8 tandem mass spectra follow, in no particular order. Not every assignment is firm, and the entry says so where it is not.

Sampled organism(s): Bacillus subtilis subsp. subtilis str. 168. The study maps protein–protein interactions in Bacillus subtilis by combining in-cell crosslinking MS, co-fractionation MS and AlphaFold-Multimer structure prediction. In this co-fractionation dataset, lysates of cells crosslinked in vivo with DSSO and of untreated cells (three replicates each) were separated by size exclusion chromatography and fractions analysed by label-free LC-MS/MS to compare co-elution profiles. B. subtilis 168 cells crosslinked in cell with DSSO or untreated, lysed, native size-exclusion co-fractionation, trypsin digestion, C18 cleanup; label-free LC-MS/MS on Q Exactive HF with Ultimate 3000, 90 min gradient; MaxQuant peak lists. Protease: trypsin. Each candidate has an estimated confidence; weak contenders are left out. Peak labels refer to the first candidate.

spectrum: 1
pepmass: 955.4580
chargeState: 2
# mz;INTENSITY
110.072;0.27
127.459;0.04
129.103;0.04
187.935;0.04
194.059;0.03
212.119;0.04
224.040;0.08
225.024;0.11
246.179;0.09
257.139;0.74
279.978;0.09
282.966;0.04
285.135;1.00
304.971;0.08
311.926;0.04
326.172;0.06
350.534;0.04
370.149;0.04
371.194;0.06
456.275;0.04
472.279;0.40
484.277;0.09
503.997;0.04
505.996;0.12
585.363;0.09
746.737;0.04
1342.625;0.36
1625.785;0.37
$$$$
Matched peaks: 110.072 = immonium H, 129.103 = y(1)-H2O, 257.139 = a(2), 285.135 = b(2), 1342.625 = y(13), 1625.785 = y(16)
Candidate peptides: {"HFPSVPYEYANSTGAAAK": 0.60}

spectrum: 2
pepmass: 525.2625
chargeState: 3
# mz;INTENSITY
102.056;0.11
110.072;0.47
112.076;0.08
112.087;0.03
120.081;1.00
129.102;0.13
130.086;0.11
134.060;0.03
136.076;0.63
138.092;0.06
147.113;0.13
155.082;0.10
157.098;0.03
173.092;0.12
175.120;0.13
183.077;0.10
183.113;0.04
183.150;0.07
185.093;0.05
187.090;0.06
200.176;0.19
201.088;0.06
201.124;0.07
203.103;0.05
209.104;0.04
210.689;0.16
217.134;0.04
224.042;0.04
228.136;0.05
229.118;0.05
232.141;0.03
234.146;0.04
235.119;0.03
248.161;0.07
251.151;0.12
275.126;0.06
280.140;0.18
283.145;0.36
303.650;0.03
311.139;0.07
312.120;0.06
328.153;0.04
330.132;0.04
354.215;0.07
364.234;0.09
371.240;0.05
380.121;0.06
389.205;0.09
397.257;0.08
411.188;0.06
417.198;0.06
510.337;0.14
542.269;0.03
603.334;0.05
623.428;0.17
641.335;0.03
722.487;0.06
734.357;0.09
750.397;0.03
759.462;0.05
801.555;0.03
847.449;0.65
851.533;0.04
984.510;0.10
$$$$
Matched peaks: 110.072 = immonium H, 112.087 = immonium R-NH3, 120.081 = immonium F, 136.076 = immonium Y, 175.120 = y(1), 209.104 = internal AH, 235.119 = internal HP, 275.126 = internal HH, 280.140 = internal AAH, 283.145 = a(2), 311.139 = b(2), 354.215 = y(3)-NH3, 371.240 = y(3), 417.198 = internal AAHH, 603.334 = y(5), 750.397 = y(6), 847.449 = y(7), 984.510 = y(8)
Candidate peptides: {"FYAAHHPFTMPVR": 0.99}
Molecular formula: C75H104N20O16S | Precursor error: -0.2 ppm | Stretches of unproven order: F1-Y2, A3-H5, T9-M10, P11-V12

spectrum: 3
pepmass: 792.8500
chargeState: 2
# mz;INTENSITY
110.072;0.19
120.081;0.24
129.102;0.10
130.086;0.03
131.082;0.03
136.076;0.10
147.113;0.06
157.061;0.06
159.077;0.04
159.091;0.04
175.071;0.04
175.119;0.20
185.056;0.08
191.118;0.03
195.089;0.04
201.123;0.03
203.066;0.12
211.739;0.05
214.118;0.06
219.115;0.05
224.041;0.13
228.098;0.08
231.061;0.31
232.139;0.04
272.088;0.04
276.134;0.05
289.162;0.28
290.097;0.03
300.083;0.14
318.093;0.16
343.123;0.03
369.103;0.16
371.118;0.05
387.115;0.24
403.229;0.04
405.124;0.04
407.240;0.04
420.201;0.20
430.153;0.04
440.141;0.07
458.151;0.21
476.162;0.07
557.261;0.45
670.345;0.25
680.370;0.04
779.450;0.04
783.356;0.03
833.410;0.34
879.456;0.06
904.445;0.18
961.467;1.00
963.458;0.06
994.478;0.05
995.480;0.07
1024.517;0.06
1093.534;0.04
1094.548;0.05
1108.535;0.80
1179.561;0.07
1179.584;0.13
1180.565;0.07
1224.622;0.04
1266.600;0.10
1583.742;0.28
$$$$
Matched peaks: nothing assigned
Candidate peptides: no confident match

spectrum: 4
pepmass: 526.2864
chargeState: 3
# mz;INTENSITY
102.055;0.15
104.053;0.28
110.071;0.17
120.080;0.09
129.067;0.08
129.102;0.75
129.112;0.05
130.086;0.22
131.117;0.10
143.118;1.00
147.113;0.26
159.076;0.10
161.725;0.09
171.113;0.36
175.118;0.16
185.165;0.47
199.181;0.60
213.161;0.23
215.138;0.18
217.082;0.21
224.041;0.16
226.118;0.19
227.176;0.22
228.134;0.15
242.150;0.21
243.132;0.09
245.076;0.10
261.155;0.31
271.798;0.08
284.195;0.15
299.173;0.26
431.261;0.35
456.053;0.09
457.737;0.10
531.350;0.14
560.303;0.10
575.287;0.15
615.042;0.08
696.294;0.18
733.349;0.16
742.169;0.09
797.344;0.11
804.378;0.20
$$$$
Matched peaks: nothing assigned
Candidate peptides: unassigned

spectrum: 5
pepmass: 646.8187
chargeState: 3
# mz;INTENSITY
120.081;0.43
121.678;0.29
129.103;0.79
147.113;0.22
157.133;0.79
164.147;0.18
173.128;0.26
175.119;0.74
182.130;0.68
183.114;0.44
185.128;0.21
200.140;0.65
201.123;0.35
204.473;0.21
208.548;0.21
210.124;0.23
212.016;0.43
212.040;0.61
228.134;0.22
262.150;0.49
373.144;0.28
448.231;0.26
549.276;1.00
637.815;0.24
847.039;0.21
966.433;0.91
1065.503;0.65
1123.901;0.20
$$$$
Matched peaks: nothing assigned
Candidate peptides: not identified

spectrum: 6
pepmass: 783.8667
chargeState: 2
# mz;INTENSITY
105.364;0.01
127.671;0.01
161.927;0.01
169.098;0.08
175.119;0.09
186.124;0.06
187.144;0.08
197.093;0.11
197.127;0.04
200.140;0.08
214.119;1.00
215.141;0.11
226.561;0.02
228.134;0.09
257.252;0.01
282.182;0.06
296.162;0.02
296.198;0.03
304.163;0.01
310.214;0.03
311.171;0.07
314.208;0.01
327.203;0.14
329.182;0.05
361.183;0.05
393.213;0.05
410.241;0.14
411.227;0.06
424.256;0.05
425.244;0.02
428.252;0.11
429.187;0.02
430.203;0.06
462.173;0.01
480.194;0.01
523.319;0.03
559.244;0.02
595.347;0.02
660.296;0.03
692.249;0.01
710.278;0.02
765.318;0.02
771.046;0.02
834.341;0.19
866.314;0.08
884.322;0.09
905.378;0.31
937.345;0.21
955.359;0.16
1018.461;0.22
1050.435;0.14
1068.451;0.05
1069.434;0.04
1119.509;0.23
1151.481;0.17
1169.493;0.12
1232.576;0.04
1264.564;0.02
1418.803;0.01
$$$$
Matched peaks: nothing assigned
Candidate peptides: none found

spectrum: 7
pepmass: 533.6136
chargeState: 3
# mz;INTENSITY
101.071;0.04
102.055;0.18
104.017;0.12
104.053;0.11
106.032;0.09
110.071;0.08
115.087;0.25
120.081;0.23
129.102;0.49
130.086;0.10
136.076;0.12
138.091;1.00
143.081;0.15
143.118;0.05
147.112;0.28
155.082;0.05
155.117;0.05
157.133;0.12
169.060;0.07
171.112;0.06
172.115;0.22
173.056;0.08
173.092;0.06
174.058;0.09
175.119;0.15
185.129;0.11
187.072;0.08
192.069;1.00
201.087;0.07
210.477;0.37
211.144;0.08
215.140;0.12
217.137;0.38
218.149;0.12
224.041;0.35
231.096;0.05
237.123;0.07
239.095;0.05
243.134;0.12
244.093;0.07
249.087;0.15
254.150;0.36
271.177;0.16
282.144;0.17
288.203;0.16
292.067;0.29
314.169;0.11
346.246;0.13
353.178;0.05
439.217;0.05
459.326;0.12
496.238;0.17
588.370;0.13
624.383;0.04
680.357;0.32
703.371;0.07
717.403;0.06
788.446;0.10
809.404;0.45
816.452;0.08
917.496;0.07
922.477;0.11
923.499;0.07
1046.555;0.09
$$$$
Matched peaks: nothing assigned
Candidate peptides: unassigned

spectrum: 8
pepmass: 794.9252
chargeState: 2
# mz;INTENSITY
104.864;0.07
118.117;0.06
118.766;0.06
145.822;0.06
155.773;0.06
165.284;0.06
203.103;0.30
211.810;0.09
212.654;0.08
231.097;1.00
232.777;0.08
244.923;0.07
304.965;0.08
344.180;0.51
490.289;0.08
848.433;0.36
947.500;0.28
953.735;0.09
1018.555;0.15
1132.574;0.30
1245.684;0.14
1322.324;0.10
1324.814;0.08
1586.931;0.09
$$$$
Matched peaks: 203.103 = a(2), 231.097 = b(2), 344.180 = b(3), 1245.684 = y(11)
Candidate peptides: {"TELANKVVSVETEK[+42.0106]": 0.30}